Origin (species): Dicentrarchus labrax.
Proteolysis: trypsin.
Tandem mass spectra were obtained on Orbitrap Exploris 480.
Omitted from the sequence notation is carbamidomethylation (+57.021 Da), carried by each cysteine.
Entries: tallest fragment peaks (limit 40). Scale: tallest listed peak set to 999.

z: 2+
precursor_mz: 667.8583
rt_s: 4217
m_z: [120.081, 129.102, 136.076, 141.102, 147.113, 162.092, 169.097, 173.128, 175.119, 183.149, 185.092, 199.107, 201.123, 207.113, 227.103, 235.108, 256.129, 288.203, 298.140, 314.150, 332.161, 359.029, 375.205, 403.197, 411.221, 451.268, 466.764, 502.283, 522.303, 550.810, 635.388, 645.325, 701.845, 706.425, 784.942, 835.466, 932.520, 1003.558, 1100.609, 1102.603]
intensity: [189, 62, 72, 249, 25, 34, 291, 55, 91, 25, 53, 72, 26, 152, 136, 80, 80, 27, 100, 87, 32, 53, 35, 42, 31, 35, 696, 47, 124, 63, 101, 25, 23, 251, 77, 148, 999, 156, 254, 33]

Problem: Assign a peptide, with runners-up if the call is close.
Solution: {"FSPAPEAIAYLR": "99%"}

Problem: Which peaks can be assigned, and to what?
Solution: {"932.520": "y8", "466.764": "y8^2", "169.097": "int(PA)", "1100.609": "y10", "706.425": "y6", "141.102": "int(PA-28)", "120.081": "immonium F", "1003.558": "y9", "207.113": "a2", "835.466": "y7", "227.103": "int(PE)", "522.303": "y4", "635.388": "y5", "298.140": "int(APE)", "175.119": "y1", "314.150": "b3-18", "256.129": "int(SPA)", "235.108": "b2", "199.107": "int(PE-28)", "136.076": "immonium Y", "550.810": "y10^2", "185.092": "int(SP)", "502.283": "y9^2", "403.197": "b4", "451.268": "y3", "375.205": "a4", "332.161": "b3", "411.221": "int(PEAI)", "288.203": "y2", "645.325": "int(PEAIAY)"}

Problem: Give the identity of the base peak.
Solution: Identity of m/z 932.520: y8 - the last 8 residues (PEAIAYLR), charge 1+.